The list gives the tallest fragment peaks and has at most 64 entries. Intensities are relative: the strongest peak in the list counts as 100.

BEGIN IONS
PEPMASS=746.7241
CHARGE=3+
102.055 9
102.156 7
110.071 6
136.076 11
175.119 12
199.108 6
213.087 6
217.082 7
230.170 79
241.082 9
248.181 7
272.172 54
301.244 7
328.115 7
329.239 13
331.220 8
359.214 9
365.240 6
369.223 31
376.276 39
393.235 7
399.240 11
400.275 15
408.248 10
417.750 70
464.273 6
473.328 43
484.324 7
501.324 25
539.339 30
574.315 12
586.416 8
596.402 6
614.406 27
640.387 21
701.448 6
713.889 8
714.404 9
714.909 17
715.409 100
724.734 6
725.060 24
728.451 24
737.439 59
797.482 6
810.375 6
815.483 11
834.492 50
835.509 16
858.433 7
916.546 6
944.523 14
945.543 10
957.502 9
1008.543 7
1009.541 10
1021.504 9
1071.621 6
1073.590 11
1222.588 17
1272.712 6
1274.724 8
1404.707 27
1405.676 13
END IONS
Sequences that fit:
- [TMT6plex]-VATLNSEEESDPPTYK[TMT6plex] [0.99]
Backbone bonds with an ion: 12 of 15 | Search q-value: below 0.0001
Interpreted peaks: E immonium at 102.055; Y immonium at 136.076; int. PT at 199.108; int. DP at 213.087; int. SE at 217.082; cleaved tag at 230.170; a(1) at 301.244; b(1) at 329.239; y(4)^2 at 369.223; y(1) at 376.276; b(2) at 400.275; y(5)^2 at 417.750; a(3) at 473.328; b(3) at 501.324; y(2) at 539.339; a(4) at 586.416; b(4)-H2O at 596.402; b(4) at 614.406; y(3) at 640.387; b(5) at 728.451; y(4) at 737.439; b(6) at 815.483; y(5) at 834.492; b(7) at 944.523; y(10)-H2O at 1405.676

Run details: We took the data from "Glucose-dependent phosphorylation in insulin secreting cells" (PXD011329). Organism(s): Rattus norvegicus. Sample details: strain: INS-1E; material: cell lysate; medium: Krebs-Ringer bicarbonate HEPES buffer; multiplexed conditions: high glucose 16.7 mM and low glucose 2.5 mM at 5, 30 and 60 min. Digestion was done with trypsin. Instrument for these spectra: LTQ Orbitrap Elite.